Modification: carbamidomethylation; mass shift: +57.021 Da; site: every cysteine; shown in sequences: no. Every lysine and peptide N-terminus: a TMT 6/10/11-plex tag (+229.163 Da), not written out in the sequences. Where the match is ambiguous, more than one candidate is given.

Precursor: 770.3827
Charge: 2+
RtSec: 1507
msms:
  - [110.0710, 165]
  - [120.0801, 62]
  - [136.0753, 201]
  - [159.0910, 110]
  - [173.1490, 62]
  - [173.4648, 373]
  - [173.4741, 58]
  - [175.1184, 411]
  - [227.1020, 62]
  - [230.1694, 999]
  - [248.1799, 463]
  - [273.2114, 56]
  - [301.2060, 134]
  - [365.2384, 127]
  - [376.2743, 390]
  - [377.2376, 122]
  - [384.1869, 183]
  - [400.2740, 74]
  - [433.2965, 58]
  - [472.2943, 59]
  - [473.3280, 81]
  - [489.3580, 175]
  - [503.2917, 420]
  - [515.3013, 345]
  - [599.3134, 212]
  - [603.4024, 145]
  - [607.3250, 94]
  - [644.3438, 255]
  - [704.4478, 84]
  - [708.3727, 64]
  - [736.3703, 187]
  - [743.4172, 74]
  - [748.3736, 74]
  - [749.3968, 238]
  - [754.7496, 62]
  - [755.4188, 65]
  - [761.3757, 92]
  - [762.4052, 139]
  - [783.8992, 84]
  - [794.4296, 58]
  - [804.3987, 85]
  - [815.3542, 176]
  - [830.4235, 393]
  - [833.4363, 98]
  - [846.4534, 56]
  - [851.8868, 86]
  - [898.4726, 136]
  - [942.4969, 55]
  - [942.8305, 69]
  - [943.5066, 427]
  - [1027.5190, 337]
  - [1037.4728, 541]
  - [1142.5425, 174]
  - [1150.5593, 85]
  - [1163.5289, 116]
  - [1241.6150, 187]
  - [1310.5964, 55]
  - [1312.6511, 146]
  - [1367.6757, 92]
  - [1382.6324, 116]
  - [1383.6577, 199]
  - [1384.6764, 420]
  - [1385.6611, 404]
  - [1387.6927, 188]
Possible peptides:
* FTEEWDISQR	99%
Calculated mass: 1538.7568 Da
Measured neutral mass: 1538.751 Da
Stretches of unproven order: T2-E3, W5-D6, S8-Q9
Labelled peaks:
immonium F	120.0801
immonium W	159.0910
y1	175.1184
cleaved tag	230.1694
b1	377.2376
y4	503.2917
b3	607.3250
a4	708.3727
b4	736.3703
precursor-H2O++	761.3757
y6	804.3987
b6	1037.4728
b7	1150.5593
y9	1163.5289

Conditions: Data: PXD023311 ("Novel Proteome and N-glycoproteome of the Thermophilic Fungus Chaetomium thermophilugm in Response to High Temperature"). Species: Thermochaetoides thermophila. For digestion, trypsin was used. Acquired on Q Exactive Plus with HCD.